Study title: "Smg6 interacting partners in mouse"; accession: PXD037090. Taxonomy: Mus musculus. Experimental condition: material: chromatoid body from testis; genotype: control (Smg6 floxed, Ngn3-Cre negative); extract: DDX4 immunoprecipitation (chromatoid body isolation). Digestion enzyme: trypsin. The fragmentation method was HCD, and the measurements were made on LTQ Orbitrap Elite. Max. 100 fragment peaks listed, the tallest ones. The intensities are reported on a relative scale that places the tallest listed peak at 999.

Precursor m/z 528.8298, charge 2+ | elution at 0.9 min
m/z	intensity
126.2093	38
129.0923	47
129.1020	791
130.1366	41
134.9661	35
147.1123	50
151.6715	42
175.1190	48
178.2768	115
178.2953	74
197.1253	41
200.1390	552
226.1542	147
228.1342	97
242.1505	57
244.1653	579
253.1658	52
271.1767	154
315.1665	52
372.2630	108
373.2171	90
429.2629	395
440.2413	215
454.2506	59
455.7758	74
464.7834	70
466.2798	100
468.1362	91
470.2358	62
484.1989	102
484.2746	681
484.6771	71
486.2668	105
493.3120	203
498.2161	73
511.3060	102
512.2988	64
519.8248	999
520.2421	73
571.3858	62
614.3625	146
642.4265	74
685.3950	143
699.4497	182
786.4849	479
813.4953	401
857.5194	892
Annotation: y1 = 147.11, y2 = 244.17, y3 = 372.26, y5 = 571.39, y6 = 642.43, y7 = 699.45, y8 = 786.48, y9 = 857.52, y9²⁺ = 429.26, y10²⁺ = 493.31, b2 = 200.14, b3 = 271.18, b6 = 486.27, b8 = 685.40, b9 = 813.50, b10²⁺ = 455.78, y1-H2O = 129.10, y2-H2O = 226.15, b3-H2O = 253.17, precursor-H2O²⁺ = 519.82
Proposed peptide: AKASGAAKKPK - 98%
Formula: C46H85N15O13; Precursor mass error: -0.1 ppm; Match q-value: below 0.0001; Residues the ladder does not order: A7-K8